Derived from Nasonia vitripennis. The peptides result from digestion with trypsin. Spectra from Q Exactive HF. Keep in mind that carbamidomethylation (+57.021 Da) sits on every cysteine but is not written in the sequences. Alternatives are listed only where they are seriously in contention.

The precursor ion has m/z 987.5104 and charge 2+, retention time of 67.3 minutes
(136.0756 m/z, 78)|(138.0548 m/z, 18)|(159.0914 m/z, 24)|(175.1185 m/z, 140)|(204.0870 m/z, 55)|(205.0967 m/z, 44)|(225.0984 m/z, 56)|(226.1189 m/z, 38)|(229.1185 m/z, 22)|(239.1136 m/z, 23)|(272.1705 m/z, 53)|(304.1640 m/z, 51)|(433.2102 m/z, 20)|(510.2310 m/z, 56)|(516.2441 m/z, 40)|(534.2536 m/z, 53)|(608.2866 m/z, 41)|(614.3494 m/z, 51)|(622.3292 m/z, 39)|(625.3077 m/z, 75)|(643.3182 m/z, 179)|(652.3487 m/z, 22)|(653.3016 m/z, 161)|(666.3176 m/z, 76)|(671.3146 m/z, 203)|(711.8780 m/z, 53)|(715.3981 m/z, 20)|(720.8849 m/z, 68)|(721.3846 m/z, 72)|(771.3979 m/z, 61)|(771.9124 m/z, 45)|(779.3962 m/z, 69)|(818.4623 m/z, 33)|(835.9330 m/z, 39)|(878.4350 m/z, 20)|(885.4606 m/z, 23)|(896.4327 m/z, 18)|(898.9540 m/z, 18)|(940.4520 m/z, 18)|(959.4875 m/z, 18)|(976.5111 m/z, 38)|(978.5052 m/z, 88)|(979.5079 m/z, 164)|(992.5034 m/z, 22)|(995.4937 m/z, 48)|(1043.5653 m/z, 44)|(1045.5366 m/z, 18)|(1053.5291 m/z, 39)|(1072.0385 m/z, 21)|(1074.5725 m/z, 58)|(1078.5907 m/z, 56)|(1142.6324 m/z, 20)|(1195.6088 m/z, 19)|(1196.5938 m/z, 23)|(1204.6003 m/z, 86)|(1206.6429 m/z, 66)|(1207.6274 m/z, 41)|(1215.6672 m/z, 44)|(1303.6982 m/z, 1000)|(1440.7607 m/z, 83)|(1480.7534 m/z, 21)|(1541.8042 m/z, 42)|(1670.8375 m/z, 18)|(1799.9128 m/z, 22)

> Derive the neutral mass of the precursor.
Take the m/z, subtract 1.00728, multiply what remains by 2, and you get 1973.006 Da.

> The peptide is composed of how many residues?
Length: 18 residues.

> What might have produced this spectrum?
* GFVETHPQVSILGVGYDR | 99%

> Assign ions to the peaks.
immonium Y 136.0756, y1 175.1185, b2 205.0967, internal PQ 226.1189, internal VE 229.1185, internal TH 239.1136, b3 304.1640, b4 433.2102, y4 510.2310, b5-H2O 516.2441, b5 534.2536, a6 643.3182, y12++ 652.3487, b6-H2O 653.3016, y6 666.3176, b6 671.3146, y13-H2O++ 711.8780, y13++ 720.8849, y13++ isotope 721.3846, y14++ 771.3979, y7 779.3962, y15++ 835.9330, y16++ 885.4606, b8 896.4327, precursor-H2O++ 978.5052, y9 979.5079, b9 995.4937, y10 1078.5907, b11 1195.6088, y11 1206.6429, y12 1303.6982, y13 1440.7607, y14 1541.8042, y15 1670.8375, b17 1799.9128

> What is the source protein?
Hypoxia up-regulated protein 1 (A0A7M7H442), residues 248 to 265 (other genes whose proteins hold it: 2).

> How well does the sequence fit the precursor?
The calculated m/z comes out at 987.5076, for an error of +2.8 ppm.

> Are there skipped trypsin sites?
No missed sites.

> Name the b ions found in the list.
b2, b3, b4, b5, b6, b8, b9, b11 and b17.